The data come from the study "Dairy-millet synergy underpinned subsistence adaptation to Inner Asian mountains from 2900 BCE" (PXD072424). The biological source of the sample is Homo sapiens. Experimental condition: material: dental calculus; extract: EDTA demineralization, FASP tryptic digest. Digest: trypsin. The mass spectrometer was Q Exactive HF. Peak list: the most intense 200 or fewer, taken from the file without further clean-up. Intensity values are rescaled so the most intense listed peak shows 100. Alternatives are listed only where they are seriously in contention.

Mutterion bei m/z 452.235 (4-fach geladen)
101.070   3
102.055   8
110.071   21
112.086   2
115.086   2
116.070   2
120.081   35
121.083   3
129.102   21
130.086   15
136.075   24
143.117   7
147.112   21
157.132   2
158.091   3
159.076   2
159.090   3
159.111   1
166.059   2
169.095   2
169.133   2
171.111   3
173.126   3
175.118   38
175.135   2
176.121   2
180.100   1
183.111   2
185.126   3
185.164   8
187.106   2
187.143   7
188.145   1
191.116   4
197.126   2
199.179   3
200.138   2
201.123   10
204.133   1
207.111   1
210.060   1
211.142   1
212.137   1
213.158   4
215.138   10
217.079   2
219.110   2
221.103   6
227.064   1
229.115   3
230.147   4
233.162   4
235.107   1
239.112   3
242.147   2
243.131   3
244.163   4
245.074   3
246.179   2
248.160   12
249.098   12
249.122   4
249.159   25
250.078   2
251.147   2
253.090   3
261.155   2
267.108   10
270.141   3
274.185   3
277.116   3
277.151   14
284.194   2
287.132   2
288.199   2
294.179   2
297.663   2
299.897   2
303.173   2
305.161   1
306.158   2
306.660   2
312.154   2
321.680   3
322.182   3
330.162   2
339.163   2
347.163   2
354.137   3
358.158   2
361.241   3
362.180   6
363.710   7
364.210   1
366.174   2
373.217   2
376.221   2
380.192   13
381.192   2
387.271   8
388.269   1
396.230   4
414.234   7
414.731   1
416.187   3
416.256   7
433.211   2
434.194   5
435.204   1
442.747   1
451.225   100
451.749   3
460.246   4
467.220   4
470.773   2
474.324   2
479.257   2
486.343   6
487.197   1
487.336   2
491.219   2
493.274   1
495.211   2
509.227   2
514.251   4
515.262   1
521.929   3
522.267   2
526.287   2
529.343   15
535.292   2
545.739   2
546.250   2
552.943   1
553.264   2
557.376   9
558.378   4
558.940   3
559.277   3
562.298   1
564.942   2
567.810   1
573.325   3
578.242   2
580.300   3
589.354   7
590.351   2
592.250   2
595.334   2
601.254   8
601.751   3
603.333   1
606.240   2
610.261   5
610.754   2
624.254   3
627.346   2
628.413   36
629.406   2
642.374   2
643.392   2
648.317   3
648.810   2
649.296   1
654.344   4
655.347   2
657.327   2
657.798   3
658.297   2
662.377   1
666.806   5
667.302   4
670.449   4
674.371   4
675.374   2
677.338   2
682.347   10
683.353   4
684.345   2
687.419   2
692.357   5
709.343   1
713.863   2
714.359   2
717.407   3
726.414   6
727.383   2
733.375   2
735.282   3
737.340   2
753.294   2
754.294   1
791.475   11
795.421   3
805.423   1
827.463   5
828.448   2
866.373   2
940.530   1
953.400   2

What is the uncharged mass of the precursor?
That works out to 1804.911 Da: (m/z − 1.00728) × 4.

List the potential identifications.
* LQ[+0.9840]HLEN[+0.9840]ELTHDIITK - 0.98

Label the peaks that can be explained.
imm(E) 102.06, imm(H) 110.07, y2-NH3^2+ 116.07, y1-H2O 129.10, y1-NH3 130.09, y1 147.11, a2 215.14, y2-H2O 230.15, b2 243.13, y2 248.16, internal-THD 354.14, internal-LEN[+0.9840] 358.16, y3 361.24, b3-H2O 362.18, y6^2+ 363.71, y6^2+ M+1 364.21, internal-HDI 366.17, b3 380.19, b3 M+1 381.19, y7^2+ 414.23, internal-LTHD 467.22, y8^2+ 470.77, y4 474.32, internal-HDII 479.26, b4 493.27, y13^3+ 521.93, y13^3+ M+1 522.27, y9-H2O^2+ 526.29, y9^2+ 535.29, y14^3+ 564.94, y5 589.35, y11-H2O^2+ 648.32, y11-NH3^2+ 648.81, y11^2+ 657.33, b11-H2O^2+ 657.80, b11-H2O^2+ M+1 658.30, b11^2+ 666.81, b11^2+ M+1 667.30, y12^2+ 713.86, y12^2+ M+1 714.36, y6 726.41, b6 737.34, y7 827.46, b7 866.37, y8 940.53

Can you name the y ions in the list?
y1, y2, y3, y4, y5, y6, y7, y8, y9, y11, y12, y13 and y14.

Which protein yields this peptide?
Alpha-1-antitrypsin (SERPINA1, P01009), residues 284 to 298.

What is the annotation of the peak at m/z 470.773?
mz=470.773; ion=y8^2+; description=the last 8 residues (LTHDIITK), charge 2+